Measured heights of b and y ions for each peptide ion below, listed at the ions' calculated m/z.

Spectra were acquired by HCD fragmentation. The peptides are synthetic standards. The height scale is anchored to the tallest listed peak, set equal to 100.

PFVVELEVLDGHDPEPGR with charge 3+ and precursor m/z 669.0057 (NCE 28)
(175.119 | 14) "y1"|(245.128 | 95) "b2"|(329.193 | 29) "y3"|(344.197 | 53) "b3"|(432.702 | 11) "y8++"|(443.265 | 13) "b4"
(555.289 | 66) "y5"|(572.308 | 11) "b5"|(596.291 | 68) "y11++"|(660.813 | 91) "y12++"|(670.315 | 45) "y6"|(717.355 | 32) "y13++"
(725.864 | 15) "b13++"|(781.876 | 49) "y14++"|(814.435 | 10) "b7"|(831.410 | 66) "y15++"|(880.944 | 100) "y16++"|(954.479 | 31) "y17++"
(1191.575 | 50) "y11"

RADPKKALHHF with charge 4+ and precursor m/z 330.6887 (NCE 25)
(166.086 | 8) "y1"|(220.606 | 1) "y3++"|(228.146 | 2) "b2"|(277.148 | 1) "y4++"|(303.145 | 7) "y2"|(312.666 | 1) "y5++"
(326.527 | 100) "y8+++"|(343.172 | 92) "b3"|(376.714 | 4) "y6++"|(384.230 | 3) "b7++"|(440.204 | 5) "y3"|(440.761 | 15) "y7++"
(509.301 | 1) "b9++"|(553.288 | 1) "y4"|(624.325 | 5) "y5"|(752.420 | 3) "y6"

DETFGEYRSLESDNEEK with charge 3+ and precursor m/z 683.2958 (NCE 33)
(147.113 | 18) "y1"|(245.077 | 67) "b2"|(276.155 | 21) "y2"|(346.124 | 19) "b3"|(361.154 | 1) "y6++"|(405.198 | 4) "y3"
(482.217 | 1) "y8++"|(519.241 | 19) "y4"|(603.784 | 4) "y10++"|(634.268 | 4) "y5"|(685.315 | 30) "y11++"|(721.300 | 15) "y6"
(749.836 | 9) "y12++"|(765.323 | 1) "b13++"|(778.347 | 100) "y13++"|(850.342 | 10) "y7"|(851.881 | 66) "y14++"|(902.405 | 61) "y15++"
(963.427 | 3) "y8"|(1050.459 | 4) "y9"|(1369.623 | 1) "y11"|(1529.639 | 2) "b13"

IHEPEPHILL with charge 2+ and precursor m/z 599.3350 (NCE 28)
(132.102 | 1) "y1"|(245.186 | 7) "y2"|(251.150 | 56) "b2"|(358.270 | 2) "y3"|(380.193 | 57) "b3"|(420.704 | 100) "b7++"
(477.246 | 54) "b4"|(495.329 | 2) "y4"|(533.788 | 21) "b9++"|(542.793 | 25) "y9++"|(592.382 | 26) "y5"|(606.288 | 11) "b5"
(703.341 | 10) "b6"|(721.424 | 1) "y6"|(818.477 | 33) "y7"|(840.400 | 16) "b7"|(947.520 | 15) "y8"|(953.484 | 4) "b8"
(1066.568 | 1) "b9"|(1084.579 | 1) "y9"

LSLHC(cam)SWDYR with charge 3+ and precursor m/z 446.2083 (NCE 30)
(175.119 | 7) "y1"|(201.123 | 6) "b2"|(338.182 | 100) "y2"|(443.679 | 1) "y6++"|(451.266 | 1) "b4"|(453.209 | 14) "y3"
(512.209 | 48) "y7++"|(568.751 | 7) "y8++"|(611.297 | 1) "b5"|(612.267 | 26) "y9++"|(639.289 | 7) "y4"|(698.329 | 1) "b6"
(726.321 | 18) "y5"|(886.351 | 51) "y6"|(1023.410 | 9) "y7"

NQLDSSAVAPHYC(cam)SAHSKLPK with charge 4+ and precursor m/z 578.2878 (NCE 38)
(147.113 | 22) "y1"|(243.109 | 49) "b2"|(244.166 | 100) "y2"|(355.221 | 4) "y6++"|(356.193 | 8) "b3"|(357.250 | 12) "y3"
(443.224 | 8) "y11+++"|(475.575 | 11) "y12+++"|(485.345 | 5) "y4"|(499.254 | 4) "y13+++"|(572.377 | 10) "y5"|(595.803 | 8) "y10++"
(664.332 | 32) "y11++"|(709.436 | 6) "y6"|(712.859 | 50) "y12++"|(748.377 | 23) "y13++"|(797.912 | 9) "y14++"|(833.430 | 8) "y15++"
(1027.535 | 12) "y9"|(1190.599 | 14) "y10"|(1327.658 | 5) "y11"|(1424.710 | 6) "y12"

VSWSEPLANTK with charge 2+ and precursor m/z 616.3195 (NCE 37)
(147.113 | 6) "y1"|(187.108 | 13) "b2"|(248.160 | 12) "y2"|(322.192 | 7) "y6++"|(362.203 | 26) "y3"|(373.187 | 1) "b3"
(433.241 | 32) "y4"|(546.325 | 8) "y5"|(643.377 | 100) "y6"|(772.420 | 8) "y7"|(859.452 | 35) "y8"|(1045.531 | 5) "y9"
(1132.563 | 4) "y10"

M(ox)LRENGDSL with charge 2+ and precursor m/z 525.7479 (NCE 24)
(132.102 | 31) "y1"|(219.134 | 73) "y2"|(261.127 | 6) "b2"|(330.660 | 2) "b5++"|(334.161 | 3) "y3"|(359.171 | 2) "b6++"
(391.182 | 2) "y4"|(416.685 | 43) "b7++"|(417.228 | 3) "b3"|(460.201 | 90) "b8++"|(505.225 | 2) "y5"|(546.270 | 6) "b4"
(634.268 | 2) "y6"|(660.313 | 15) "b5"|(717.335 | 14) "b6"|(790.369 | 10) "y7"|(832.362 | 100) "b7"|(919.394 | 66) "b8"

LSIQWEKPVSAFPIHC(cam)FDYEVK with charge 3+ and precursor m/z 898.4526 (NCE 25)
(147.113 | 31) "y1"|(201.123 | 14) "b2"|(246.181 | 56) "y2"|(375.224 | 4) "y3"|(442.266 | 24) "b4"|(538.287 | 31) "y4"
(549.240 | 44) "y8++"|(620.340 | 4) "b11++"|(628.345 | 13) "b5"|(653.314 | 3) "y5"|(654.308 | 100) "y10++"|(693.874 | 5) "b12++"
(727.842 | 15) "y11++"|(742.401 | 4) "b13++"|(757.388 | 16) "b6"|(800.383 | 7) "y6"|(806.877 | 9) "y13++"|(867.472 | 16) "b15++"
(885.483 | 7) "b7"|(904.937 | 57) "y15++"|(947.488 | 5) "b16++"|(960.413 | 30) "y7"|(968.985 | 40) "y16++"|(1021.022 | 5) "b17++"
(1033.506 | 29) "y17++"|(1078.535 | 20) "b18++"|(1097.472 | 28) "y8"|(1126.546 | 41) "y18++"|(1160.067 | 8) "b19++"|(1190.575 | 12) "y19++"
(1210.556 | 8) "y9"|(1224.588 | 40) "b20++"|(1239.673 | 12) "b11"|(1274.122 | 14) "b21++"|(1307.609 | 47) "y10"|(1386.742 | 26) "b12"
(1596.878 | 6) "b14"

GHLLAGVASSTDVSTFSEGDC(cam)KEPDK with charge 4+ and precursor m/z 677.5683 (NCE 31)
(147.113 | 31) "y1"|(195.088 | 26) "b2"|(308.172 | 27) "b3"|(324.695 | 15) "b7++"|(359.193 | 48) "y3"|(360.214 | 17) "b8++"
(403.730 | 6) "b9++"|(421.256 | 10) "b4"|(488.235 | 10) "y4"|(492.293 | 19) "b5"|(549.314 | 69) "b6"|(582.745 | 8) "y10++"
(648.383 | 100) "b7"|(656.280 | 21) "y11++"|(706.804 | 17) "y12++"|(719.420 | 34) "b8"|(750.320 | 61) "y13++"|(772.391 | 17) "b16++"
(776.361 | 21) "y6"|(799.854 | 33) "y14++"|(806.452 | 8) "b9"|(857.367 | 38) "y15++"|(907.891 | 28) "y16++"|(948.409 | 14) "y8"
(951.407 | 22) "y17++"|(994.923 | 22) "y18++"|(1030.442 | 11) "y19++"|(1077.452 | 9) "y9"|(1164.484 | 15) "y10"|(1311.552 | 9) "y11"
(1412.600 | 9) "y12"